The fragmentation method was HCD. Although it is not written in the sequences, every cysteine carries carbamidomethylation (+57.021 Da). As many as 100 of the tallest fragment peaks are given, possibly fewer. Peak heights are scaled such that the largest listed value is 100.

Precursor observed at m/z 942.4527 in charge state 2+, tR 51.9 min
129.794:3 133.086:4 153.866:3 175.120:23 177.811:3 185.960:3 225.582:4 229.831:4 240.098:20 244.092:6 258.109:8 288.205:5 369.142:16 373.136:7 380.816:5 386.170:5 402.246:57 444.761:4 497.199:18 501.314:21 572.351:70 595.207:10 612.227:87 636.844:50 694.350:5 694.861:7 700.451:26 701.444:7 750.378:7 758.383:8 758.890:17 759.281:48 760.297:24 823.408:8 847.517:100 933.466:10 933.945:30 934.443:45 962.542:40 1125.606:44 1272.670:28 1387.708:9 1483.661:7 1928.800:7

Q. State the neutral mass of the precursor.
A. A neutral mass of 1882.891 Da follows from (m/z − 1.00728) × 2.

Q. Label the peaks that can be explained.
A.
ion	m/z
y7	847.517
b5	612.227
y5	572.351
y3	402.246
y10++	636.844
p-NH3++ isotope	934.443
y9	1125.606
y8	962.542
p-NH3++	933.945
y10	1272.670
y6	700.451
y1	175.120
y4	501.314
b2	240.098
b4	497.199
b3	369.142
b5-NH3	595.207
y11	1387.708
y12++	758.383
internal QE	258.109
internal EQD	373.136
internal QD	244.092
internal QEQ	386.170
y2	288.205
y11++	694.350

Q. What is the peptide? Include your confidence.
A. (pyro)-QQEQDFYDFKAVNIR (confidence 0.99)

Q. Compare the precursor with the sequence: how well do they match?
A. Compared with the calculated m/z (942.4498), the error amounts to +3.1 ppm.

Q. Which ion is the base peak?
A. The peak at m/z 847.517 is the ion y7, which here means the last 7 residues (FKAVNIR), charge 1+.

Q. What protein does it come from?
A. Glutathione peroxidase 7 (GPX7, Q96SL4), residues 20 to 34.

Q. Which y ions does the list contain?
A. y1, y2, y3, y4, y5, y6, y7, y8, y9, y10, y11 and y12.